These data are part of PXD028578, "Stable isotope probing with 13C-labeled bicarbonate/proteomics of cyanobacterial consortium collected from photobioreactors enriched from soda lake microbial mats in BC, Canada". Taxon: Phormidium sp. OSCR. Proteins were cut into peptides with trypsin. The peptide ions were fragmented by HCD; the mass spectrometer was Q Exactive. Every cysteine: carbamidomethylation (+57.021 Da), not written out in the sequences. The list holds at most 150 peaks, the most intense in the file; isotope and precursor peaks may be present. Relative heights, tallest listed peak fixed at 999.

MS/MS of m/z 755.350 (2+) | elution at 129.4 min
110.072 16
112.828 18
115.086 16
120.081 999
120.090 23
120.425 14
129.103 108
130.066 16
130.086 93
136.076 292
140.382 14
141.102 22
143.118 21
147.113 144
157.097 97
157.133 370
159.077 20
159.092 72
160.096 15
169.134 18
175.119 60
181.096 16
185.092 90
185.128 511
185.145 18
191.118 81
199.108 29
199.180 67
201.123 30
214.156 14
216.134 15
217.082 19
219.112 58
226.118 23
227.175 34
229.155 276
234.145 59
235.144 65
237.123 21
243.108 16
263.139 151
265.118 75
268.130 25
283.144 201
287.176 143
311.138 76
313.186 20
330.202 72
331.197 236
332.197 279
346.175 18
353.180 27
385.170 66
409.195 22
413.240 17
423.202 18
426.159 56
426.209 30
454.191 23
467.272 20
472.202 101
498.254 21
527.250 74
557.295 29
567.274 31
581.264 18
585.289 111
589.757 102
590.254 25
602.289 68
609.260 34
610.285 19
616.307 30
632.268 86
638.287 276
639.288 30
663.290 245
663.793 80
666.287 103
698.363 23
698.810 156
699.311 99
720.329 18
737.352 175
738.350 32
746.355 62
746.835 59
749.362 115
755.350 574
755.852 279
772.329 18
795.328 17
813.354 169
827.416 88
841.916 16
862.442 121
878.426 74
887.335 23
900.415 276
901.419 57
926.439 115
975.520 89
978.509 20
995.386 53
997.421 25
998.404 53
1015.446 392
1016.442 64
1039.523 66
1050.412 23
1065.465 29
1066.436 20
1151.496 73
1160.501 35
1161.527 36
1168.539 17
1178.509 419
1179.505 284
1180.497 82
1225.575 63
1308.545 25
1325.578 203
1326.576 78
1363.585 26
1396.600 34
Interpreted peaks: -
What it could be: not identified
Neutral mass: 1508.685 Da